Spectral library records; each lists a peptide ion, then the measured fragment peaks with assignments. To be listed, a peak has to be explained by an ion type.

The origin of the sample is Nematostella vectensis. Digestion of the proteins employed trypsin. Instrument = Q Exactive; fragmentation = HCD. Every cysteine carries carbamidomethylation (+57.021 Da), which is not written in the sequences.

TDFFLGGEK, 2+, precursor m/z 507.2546
74.061	16	a1
84.045	9	Imm-E-H2O
84.081	9	Imm-K-NH3
86.097	100	Imm-L/I
102.056	9	Imm-E
120.081	99	Imm-F
129.103	28	y1-H2O
147.114	6	y1
189.088	7	a2
217.082	9	b2
390.200	7	y4
503.284	4	y5
650.351	6	y6
797.419	9	y7
Certainty: 0.99

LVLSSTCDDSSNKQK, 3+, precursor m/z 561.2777
129.103	36	y1-H2O
130.087	11	y1-NH3
133.044	10	Imm-C(cam)
147.113	16	y1
185.166	100	a2
213.160	45	b2
258.146	7	y2-NH3
275.171	7	y2
541.233	9	y9++
591.757	10	y10++
592.262	11	y10++ 13C
635.278	17	y11++
678.791	21	y12++
691.375	9	y6
735.335	25	y13++
806.406	8	y7
921.429	11	y8
1081.460	13	y9
1182.505	6	y10
Certainty: 0.99

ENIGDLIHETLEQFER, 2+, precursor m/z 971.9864
175.120	19	y1
199.182	4	LI-CO internal
226.083	9	b2-H2O
227.177	4	LI internal
228.135	5	NI internal
240.099	4	EQ-H2O internal
243.134	11	LE internal
244.094	35	b2
258.110	4	EQ internal
286.141	10	IGD internal
339.166	5	b3-H2O
357.178	5	b3
451.231	9	y3
511.215	18	b5-H2O
512.203	5	b5-NH3
529.226	16	b5
579.292	17	y4
594.788	12	y9++
614.315	11	a6
625.286	16	b6-NH3
642.314	14	b6
738.368	4	b7-NH3
793.895	11	y13++
821.416	9	y6
850.437	14	y14++
892.450	18	b8
922.471	23	y7
962.981	53	p-H2O++
1021.493	10	b9
1051.510	45	y8
1188.570	100	y9
1301.644	27	y10
1347.643	3	b12-NH3
1414.742	10	y11
1586.793	13	y13
Certainty: 0.99

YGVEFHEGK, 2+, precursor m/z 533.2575
84.045	5	Imm-E-H2O
84.081	17	Imm-K-NH3
102.055	3	Imm-E
110.072	11	Imm-H
120.082	11	Imm-F
129.103	23	y1-H2O
130.087	4	y1-NH3
136.076	100	Imm-Y
147.113	5	y1
193.099	5	a2
204.134	10	y2
221.093	31	b2
315.167	3	y3-H2O
320.162	4	b3
333.175	5	y3
414.178	4	EFH internal
423.209	6	y7++
452.224	4	y4-H2O
470.235	14	y4
617.306	15	y5
728.332	3	y6-H2O
746.345	17	y6
845.412	6	y7
902.446	19	y8
Certainty: 0.99

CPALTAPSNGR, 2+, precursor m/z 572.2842
86.097	100	Imm-L/I
87.056	7	Imm-N
133.044	20	a1
175.120	25	y1
230.097	7	a2
329.128	49	b3
442.211	13	b4
530.271	37	y5
601.308	25	y6
702.355	62	y7
815.440	23	y8
Certainty: 0.99